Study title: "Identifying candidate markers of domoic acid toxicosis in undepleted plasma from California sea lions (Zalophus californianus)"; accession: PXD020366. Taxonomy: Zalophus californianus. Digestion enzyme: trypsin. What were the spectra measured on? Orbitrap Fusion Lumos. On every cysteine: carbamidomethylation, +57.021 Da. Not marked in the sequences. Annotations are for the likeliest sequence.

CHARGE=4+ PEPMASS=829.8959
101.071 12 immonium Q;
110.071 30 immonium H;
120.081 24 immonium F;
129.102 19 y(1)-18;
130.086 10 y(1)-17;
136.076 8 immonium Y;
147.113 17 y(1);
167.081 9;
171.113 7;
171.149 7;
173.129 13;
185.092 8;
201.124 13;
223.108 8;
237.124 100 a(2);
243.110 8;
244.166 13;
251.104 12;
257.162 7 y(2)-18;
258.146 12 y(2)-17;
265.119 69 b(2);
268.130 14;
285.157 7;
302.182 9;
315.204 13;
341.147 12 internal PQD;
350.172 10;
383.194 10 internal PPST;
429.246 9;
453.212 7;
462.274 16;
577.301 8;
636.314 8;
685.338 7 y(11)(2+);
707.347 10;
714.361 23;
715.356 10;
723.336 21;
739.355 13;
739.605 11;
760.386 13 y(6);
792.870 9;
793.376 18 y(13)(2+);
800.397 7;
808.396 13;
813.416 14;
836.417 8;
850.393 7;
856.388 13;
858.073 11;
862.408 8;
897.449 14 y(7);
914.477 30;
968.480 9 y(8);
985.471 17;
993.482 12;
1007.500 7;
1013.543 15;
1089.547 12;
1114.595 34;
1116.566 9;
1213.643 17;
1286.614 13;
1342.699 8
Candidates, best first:
  TYVPPSTPQDLFTFHTDLCQAHNEELQK | fairly high
Elemental formula: C147H218N38O48S
Calculated mass: 3315.5506 Da
Matched intensity: 42%
Bonds covered: 7 of 27
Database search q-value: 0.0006
From protein: Afamin isoform X1 (AFM, A0A6J2DHZ3)
Position in protein: 518-545
Species: Zalophus californianus
Probable second peptide in the scan: LGNQETVVLEAHDLNQNTEVTVTVHDFPAK/4 at m/z 830.41, with b(2) (171.113), b(3) (285.157), y(3) (315.204), y(4) (462.274), y(5) (577.301), y(6) (714.361), y(8) (914.477), y(9) (1013.543), y(10) (1114.595), y(12) (1342.699)